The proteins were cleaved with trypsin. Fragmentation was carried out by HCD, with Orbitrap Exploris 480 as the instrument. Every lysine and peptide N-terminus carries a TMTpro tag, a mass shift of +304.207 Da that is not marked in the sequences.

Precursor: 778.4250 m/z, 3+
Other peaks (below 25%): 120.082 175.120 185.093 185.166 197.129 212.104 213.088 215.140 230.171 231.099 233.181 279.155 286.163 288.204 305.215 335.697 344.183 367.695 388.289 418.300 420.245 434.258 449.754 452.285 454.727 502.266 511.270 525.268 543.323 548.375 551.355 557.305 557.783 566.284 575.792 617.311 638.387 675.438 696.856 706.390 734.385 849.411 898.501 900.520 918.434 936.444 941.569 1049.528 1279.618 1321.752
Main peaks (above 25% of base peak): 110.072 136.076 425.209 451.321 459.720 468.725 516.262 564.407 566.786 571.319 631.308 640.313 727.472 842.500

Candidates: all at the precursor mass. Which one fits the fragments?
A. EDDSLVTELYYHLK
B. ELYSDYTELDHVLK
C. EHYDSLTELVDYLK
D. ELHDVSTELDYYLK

Result: C, EHYDSLTELVDYLK. The b and y ions that match come to 3 for A, 3 for B, 20 for C and 6 for D.

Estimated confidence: 99%
Ion assignments: 566.786 [b7-H2O++]; 468.725 [b5++]; 451.321 [y1]; 425.209 [b4++]; 459.720 [b5-H2O++]; 110.072 [Imm-H]; 571.319 [b2]; 564.407 [y2]; 136.076 [Imm-Y]; 516.262 [b6-H2O++]; 640.313 [b8++]; 842.500 [y4]; 631.308 [b8-H2O++]; 727.472 [y3]; 434.258 [b1]; 305.215 [whole tag]; 575.792 [b7++]; 525.268 [b6++]; 849.411 [b4]; 286.163 [b2++]; 734.385 [b3]; 231.099 [internal TE]; 367.695 [b3++]; 936.444 [b5]; 941.569 [y5]; 213.088 [internal TE-H2O]; 1049.528 [b6]; 197.129 [internal LT-H2O]; 918.434 [b5-H2O]; 543.323 [a2]; 344.183 [internal LTE]; 706.390 [a3]; 696.856 [b9++]; 1279.618 [b8]; 215.140 [internal LT]